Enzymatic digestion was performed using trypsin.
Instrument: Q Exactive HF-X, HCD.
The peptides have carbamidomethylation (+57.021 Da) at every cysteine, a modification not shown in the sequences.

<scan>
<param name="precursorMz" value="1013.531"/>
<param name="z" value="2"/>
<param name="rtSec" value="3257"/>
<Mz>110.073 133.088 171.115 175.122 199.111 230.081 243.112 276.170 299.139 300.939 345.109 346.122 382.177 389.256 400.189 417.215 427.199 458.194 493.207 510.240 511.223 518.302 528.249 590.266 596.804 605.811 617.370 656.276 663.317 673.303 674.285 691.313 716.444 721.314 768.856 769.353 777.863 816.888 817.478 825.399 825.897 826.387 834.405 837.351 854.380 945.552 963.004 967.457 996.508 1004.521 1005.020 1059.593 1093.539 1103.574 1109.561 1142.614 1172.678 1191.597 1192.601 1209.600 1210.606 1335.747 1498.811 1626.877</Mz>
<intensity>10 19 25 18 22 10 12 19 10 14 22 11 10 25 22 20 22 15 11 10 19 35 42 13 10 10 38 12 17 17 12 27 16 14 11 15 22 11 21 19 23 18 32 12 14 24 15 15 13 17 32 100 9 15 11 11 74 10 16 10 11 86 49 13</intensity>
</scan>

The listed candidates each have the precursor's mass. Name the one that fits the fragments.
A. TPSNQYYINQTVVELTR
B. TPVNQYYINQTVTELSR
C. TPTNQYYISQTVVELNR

Candidate A, TPSNQYYINQTVVELTR.

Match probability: 99%
Matched peaks: y1+ +R 175.122, y2+ +T 276.170, y3+ +L 389.256, y4+ +E 518.302, y5+ +V 617.370, y6+ +V 716.444, y8+ +QT 945.552, y9+ +N 1059.593, y10+ +I 1172.678, y11+ +Y 1335.747, y12+ +Y 1498.811, y13+ +Q 1626.877, y16++ +PSN 963.004, b2+ +TP 199.111, b4+ +SN 400.189, b5+ +Q 528.249, b6+ +Y 691.313, b7+ +Y 854.380, b8+ +I 967.457, b4-H2O+ 382.177, b5-H2O+ 510.240, b5-NH3+ 511.223, b6-H2O+ 673.303, b6-NH3+ 674.285, b7-NH3+ 837.351, a2+ 171.115, a6+ 663.317, a7+ 826.387, precursor-H2O++ 1004.521, precursor-NH3++ 1005.020, NQ internal 243.112, PSN internal 299.139, PSNQ internal 427.199, PSNQY internal 590.266